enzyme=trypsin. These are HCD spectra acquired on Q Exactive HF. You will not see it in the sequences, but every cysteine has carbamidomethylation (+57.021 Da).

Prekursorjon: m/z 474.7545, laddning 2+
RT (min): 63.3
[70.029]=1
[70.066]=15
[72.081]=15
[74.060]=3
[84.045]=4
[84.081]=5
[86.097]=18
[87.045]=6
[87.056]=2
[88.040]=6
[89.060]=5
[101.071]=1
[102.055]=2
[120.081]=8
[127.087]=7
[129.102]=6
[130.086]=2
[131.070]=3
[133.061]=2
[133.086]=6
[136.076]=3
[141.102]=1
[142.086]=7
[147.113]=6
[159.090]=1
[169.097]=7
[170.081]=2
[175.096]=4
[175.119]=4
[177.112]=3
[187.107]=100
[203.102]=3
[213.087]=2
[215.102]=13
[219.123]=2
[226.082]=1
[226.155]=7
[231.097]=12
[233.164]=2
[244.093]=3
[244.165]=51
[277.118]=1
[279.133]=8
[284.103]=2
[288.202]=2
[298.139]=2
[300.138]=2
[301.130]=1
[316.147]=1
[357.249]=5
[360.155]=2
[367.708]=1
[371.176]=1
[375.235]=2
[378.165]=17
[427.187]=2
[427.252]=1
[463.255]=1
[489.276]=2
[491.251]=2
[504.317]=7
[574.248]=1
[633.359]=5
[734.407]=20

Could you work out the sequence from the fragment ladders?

The precursor is at m/z 474.7545, its charge is 2+, and its neutral mass is 947.494 Da.

The y-ion series, read from the C-terminus, with a start of 19.018 (water plus a proton):
y1 147.113: +128.095 = K
y2 244.165: +97.052 = P
y3 357.249: +113.084 = L/I
y4 504.317: +147.068 = F
y5 633.359: +129.042 = E
y6 734.407: +101.048 = T
Step from the last y ion to MH+: 214.09 = a gap that fits D + V (order open)

Beginning at a proton (1.007), read the b ions from the N-terminus:
b2 215.102: +214.095 = a gap that fits D + V (order open)
b3 316.147: +101.045 = T

Reading, N- to C-terminus: <gap 214.095>TEFLPK (unresolved stretches are given as masses). Mass does not tell L from I, so L stands for either.

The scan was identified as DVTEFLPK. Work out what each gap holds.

214.095 Da is DV, whose residues add up to 214.095.
Total: 947.496 Da calculated, 947.494 Da from the precursor.

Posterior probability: 99%
Peak assignments:
- y1 +K, 147.113
- y2 +P, 244.165
- y3 +L, 357.249
- y4 +F, 504.317
- y5 +E, 633.359
- y6 +T, 734.407
- y6++, 367.708
- b2 +DV, 215.102
- b3 +T, 316.147
- y1-H2O, 129.102
- y1-NH3, 130.086
- y2-H2O, 226.155
- b3-H2O, 298.139
- b5-H2O, 574.248
- a1, 88.040
- a2, 187.107
- TE-CO internal, 203.102
- TE-H2O internal, 213.087
- TE internal, 231.097
- EF internal, 277.118
- TEF-H2O internal, 360.155
- TEF internal, 378.165
- TEFL internal, 491.251
- immonium P, 70.066
- immonium V, 72.081
- immonium T, 74.060
- immonium E-H2O, 84.045
- immonium K-NH3, 84.081
- immonium L/I, 86.097
- immonium E, 102.055
- immonium F, 120.081